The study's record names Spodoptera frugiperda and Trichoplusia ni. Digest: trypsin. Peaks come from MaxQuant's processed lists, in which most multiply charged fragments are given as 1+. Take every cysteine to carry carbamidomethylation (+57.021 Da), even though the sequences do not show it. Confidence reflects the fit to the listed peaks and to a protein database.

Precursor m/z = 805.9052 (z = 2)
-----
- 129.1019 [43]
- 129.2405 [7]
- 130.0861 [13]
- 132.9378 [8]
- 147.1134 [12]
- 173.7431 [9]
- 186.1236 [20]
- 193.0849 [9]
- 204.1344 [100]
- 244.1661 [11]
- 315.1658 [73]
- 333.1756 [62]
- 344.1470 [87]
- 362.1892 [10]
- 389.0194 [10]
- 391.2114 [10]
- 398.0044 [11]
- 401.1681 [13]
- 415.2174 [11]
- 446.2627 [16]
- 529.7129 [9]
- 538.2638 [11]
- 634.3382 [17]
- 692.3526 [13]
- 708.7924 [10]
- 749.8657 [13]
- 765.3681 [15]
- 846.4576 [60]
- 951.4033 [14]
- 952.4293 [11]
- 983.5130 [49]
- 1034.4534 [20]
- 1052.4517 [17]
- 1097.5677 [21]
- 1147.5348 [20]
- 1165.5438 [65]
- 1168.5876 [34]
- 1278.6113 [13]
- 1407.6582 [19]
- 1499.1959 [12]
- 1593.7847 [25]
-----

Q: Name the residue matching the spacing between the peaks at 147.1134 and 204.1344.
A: The gap comes to 57.0210. The residue that fits is glycine (G), residue mass 57.0215.

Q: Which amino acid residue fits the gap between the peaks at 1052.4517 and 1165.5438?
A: The residue mass of leucine or isoleucine (L/I) is 113.0841, which matches the gap of 113.0921.

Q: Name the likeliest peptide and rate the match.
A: IDDVANHGETLIEGK
Posterior probability: 0.99

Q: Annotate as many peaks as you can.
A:
- y1+, 147.1134
- y2+, 204.1344
- y3+, 333.1756
- y4+, 446.2627
- y8+, 846.4576
- y9+, 983.5130
- y10+, 1097.5677
- y11+, 1168.5876
- y12++, 634.3382
- b3+, 344.1470
- b9+, 951.4033
- b10+, 1052.4517
- b11+, 1165.5438
- b12+, 1278.6113
- b13+, 1407.6582
- y1-H2O+, 129.1019
- y1-NH3+, 130.0861
- y2-H2O+, 186.1236
- y3-H2O+, 315.1658
- y8-NH3++, 415.2174
- b10-H2O+, 1034.4534
- b11-H2O+, 1147.5348
- int DDVA, 401.1681

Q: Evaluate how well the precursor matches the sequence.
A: Calc. m/z 805.9047, error +0.7 ppm.

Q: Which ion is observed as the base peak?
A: m/z 204.1344 represents y2+, namely the last 2 residues (GK), charge 1+.

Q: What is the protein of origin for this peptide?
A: Spectrin beta chain, non-erythrocytic 1 (LOC118278469, A0A9R0E5Y1, Spodoptera frugiperda), residues 2853 to 2867; it is shared, with other genes numbering 3.

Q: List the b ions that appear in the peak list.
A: b3, b9, b10, b11, b12 and b13.